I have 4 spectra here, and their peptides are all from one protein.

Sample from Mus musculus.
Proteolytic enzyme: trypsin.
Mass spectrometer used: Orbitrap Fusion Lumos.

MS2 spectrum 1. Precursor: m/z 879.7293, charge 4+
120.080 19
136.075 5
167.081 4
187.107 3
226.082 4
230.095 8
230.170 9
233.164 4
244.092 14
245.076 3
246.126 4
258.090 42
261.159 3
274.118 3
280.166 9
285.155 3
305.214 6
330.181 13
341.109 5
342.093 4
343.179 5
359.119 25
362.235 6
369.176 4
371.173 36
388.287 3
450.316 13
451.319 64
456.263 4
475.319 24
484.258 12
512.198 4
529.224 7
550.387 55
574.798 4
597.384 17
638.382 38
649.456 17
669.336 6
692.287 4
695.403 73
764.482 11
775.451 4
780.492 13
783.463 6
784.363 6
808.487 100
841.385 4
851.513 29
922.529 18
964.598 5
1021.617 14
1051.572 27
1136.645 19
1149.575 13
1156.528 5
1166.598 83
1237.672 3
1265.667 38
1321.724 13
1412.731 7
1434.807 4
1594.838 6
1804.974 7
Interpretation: [TMTpro]-GLYGINEDVFLSVPC[Carbamidomethyl]ILGQN[Deamidated]GISDVVK[TMTpro] [almost certain]
Ions assigned:
120.080 19 immonium F
136.075 5 immonium Y
167.081 4 ?
187.107 3 int. SV
226.082 4 int. NE-H2O
230.095 8 int. PC[Carbamidomethyl]-CO
230.170 9 ?
233.164 4 int. FL-CO
244.092 14 int. NE
245.076 3 int. ED
246.126 4 ?
258.090 42 int. PC[Carbamidomethyl]
261.159 3 int. FL
274.118 3 ?
280.166 9 ?
285.155 3 int. GIN
305.214 6 intact tag
330.181 13 ?
341.109 5 int. NED-H2O
342.093 4 ?
343.179 5 ?
359.119 25 int. NED
362.235 6 b1
369.176 4 ?
371.173 36 int. PC[Carbamidomethyl]I
388.287 3 ?
450.316 13 ?
451.319 64 y1
456.263 4 ?
475.319 24 b2
484.258 12 int. PC[Carbamidomethyl]IL
512.198 4 ?
529.224 7 ?
550.387 55 y2
574.798 4 ?
597.384 17 ?
638.382 38 b3
649.456 17 y3
669.336 6 int. PC[Carbamidomethyl]ILGQ
692.287 4 ?
695.403 73 b4
764.482 11 y4
775.451 4 ?
780.492 13 a5
783.463 6 ?
784.363 6 ?
808.487 100 b5
841.385 4 ?
851.513 29 y5
922.529 18 b6
964.598 5 y6
1021.617 14 y7
1051.572 27 b7
1136.645 19 y8
1149.575 13 b8-NH3
1156.528 5 ?
1166.598 83 b8
1237.672 3 a9
1265.667 38 b9
1321.724 13 y10
1412.731 7 b10
1434.807 4 y11
1594.838 6 b12-H2O
1804.974 7 y14

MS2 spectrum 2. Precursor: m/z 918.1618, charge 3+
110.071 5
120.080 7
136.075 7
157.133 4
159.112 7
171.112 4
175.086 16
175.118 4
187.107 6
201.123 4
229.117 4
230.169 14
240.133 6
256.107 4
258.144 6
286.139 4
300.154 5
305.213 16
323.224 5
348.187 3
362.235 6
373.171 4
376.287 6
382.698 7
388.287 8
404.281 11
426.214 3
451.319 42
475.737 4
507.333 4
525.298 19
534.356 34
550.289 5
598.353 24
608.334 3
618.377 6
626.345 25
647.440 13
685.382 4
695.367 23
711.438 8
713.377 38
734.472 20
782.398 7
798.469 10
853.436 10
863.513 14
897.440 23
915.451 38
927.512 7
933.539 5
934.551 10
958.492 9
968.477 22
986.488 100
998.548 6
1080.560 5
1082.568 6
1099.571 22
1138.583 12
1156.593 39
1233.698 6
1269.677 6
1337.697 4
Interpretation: [TMTpro]-GYTSW[Oxidation]AIGLSVADLAESIM[Oxidation]K[TMTpro] [highly likely]
Ions assigned:
110.071 5 ?
120.080 7 ?
136.075 7 immonium Y
157.133 4 ?
159.112 7 int. SV-CO
171.112 4 int. IG
175.086 16 ?
175.118 4 ?
187.107 6 int. SV
201.123 4 int. LS
229.117 4 int. DL
230.169 14 ?
240.133 6 int. GLS-H2O
256.107 4 ?
258.144 6 int. GLS
286.139 4 int. VAD
300.154 5 int. ADL
305.213 16 intact tag
323.224 5 ?
348.187 3 ?
362.235 6 b1
373.171 4 int. SVAD
376.287 6 ?
382.698 7 ?
388.287 8 ?
404.281 11 ?
426.214 3 ?
451.319 42 y1
475.737 4 ?
507.333 4 ?
525.298 19 b2
534.356 34 y2-CH4SO
550.289 5 ?
598.353 24 y2
608.334 3 b3-H2O
618.377 6 ?
626.345 25 b3
647.440 13 y3-CH4SO
685.382 4 a4
695.367 23 b4-H2O
711.438 8 y3
713.377 38 b4
734.472 20 y4-CH4SO
782.398 7 ?
798.469 10 y4
853.436 10 ?
863.513 14 y5-CH4SO
897.440 23 b5-H2O
915.451 38 b5
927.512 7 y5
933.539 5 ?
934.551 10 y6-CH4SO
958.492 9 a6
968.477 22 b6-H2O
986.488 100 b6
998.548 6 y6
1080.560 5 ?
1082.568 6 ?
1099.571 22 b7
1138.583 12 b8-H2O
1156.593 39 b8
1233.698 6 y9-CH4SO
1269.677 6 b9
1337.697 4 ?

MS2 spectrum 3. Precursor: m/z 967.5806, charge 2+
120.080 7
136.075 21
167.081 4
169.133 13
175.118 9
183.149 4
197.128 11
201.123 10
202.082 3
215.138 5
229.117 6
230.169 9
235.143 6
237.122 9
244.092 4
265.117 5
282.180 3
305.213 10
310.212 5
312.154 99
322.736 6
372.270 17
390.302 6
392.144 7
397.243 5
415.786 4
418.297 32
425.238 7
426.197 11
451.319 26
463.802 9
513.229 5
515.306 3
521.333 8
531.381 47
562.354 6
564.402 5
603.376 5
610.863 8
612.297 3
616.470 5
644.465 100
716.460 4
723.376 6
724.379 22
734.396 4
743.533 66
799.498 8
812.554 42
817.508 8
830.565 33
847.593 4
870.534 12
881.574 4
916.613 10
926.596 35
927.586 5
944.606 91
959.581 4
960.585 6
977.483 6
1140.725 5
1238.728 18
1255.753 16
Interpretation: [TMTpro]-LLIVSNPVDILTYVA [almost certain]
Ions assigned:
120.080 7 ?
136.075 21 immonium Y
167.081 4 ?
169.133 13 int. PV-CO
175.118 9 ?
183.149 4 ?
197.128 11 int. PV
201.123 10 int. DI-CO
202.082 3 int. SN
215.138 5 int. LT
229.117 6 int. DI
230.169 9 ?
235.143 6 ?
237.122 9 int. TY-CO
244.092 4 ?
265.117 5 int. TY
282.180 3 ?
305.213 10 intact tag
310.212 5 ?
312.154 99 int. PVD
322.736 6 ?
372.270 17 ?
390.302 6 a1
392.144 7 ?
397.243 5 ?
415.786 4 ?
418.297 32 b1
425.238 7 int. PVDI
426.197 11 int. NPVD
451.319 26 ?
463.802 9 ?
513.229 5 ?
515.306 3 ?
521.333 8 ?
531.381 47 b2
562.354 6 ?
564.402 5 ?
603.376 5 ?
610.863 8 ?
612.297 3 ?
616.470 5 a3
644.465 100 b3
716.460 4 ?
723.376 6 ?
724.379 22 ?
734.396 4 ?
743.533 66 b4
799.498 8 ?
812.554 42 b5-H2O
817.508 8 ?
830.565 33 b5
847.593 4 ?
870.534 12 ?
881.574 4 ?
916.613 10 a6
926.596 35 b6-H2O
927.586 5 b6-NH3
944.606 91 b6
959.581 4 ?
960.585 6 ?
977.483 6 ?
1140.725 5 b8
1238.728 18 b9-NH3
1255.753 16 b9

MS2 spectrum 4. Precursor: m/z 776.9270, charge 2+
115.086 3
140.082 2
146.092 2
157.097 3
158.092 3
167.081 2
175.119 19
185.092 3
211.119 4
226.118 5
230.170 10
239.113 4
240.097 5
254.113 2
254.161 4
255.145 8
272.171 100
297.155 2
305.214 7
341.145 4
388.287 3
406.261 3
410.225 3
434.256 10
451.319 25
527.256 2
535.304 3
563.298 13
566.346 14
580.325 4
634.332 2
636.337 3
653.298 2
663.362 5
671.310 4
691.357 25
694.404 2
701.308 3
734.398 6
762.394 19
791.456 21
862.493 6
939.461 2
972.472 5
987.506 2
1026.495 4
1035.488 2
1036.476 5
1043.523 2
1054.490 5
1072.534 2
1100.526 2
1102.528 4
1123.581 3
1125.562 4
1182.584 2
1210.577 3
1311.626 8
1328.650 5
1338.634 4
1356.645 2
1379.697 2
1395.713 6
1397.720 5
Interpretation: [TMTpro]-EEQAPQN[Deamidated]K[TMTpro] [almost certain]
Ions assigned:
115.086 3 ?
140.082 2 ?
146.092 2 ?
157.097 3 ?
158.092 3 ?
167.081 2 ?
175.119 19 ?
185.092 3 ?
211.119 4 ?
226.118 5 ?
230.170 10 ?
239.113 4 ?
240.097 5 ?
254.113 2 ?
254.161 4 ?
255.145 8 ?
272.171 100 ?
297.155 2 int. QAP
305.214 7 intact tag
341.145 4 int. PQN[Deamidated]
388.287 3 ?
406.261 3 a1
410.225 3 ?
434.256 10 b1
451.319 25 y1
527.256 2 ?
535.304 3 a2
563.298 13 b2
566.346 14 y2
580.325 4 ?
634.332 2 ?
636.337 3 ?
653.298 2 ?
663.362 5 a3
671.310 4 ?
691.357 25 b3
694.404 2 y3
701.308 3 ?
734.398 6 a4
762.394 19 b4
791.456 21 y4
862.493 6 y5
939.461 2 ?
972.472 5 ?
987.506 2 b6
1026.495 4 ?
1035.488 2 ?
1036.476 5 ?
1043.523 2 ?
1054.490 5 ?
1072.534 2 ?
1100.526 2 ?
1102.528 4 b7
1123.581 3 ?
1125.562 4 ?
1182.584 2 ?
1210.577 3 ?
1311.626 8 ?
1328.650 5 ?
1338.634 4 ?
1356.645 2 ?
1379.697 2 ?
1395.713 6 ?
1397.720 5 ?

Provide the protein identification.
L-lactate dehydrogenase A chain (Ldha, P06151).

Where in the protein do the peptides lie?
EEQAPQNK (15-22), LLIVSNPVDILTYVA (133-147), GYTSWAIGLSVADLAESIMK (246-265), GLYGINEDVFLSVPCILGQNGISDVVK (279-305).

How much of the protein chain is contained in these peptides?
21% coverage, from 70 of 332 residues.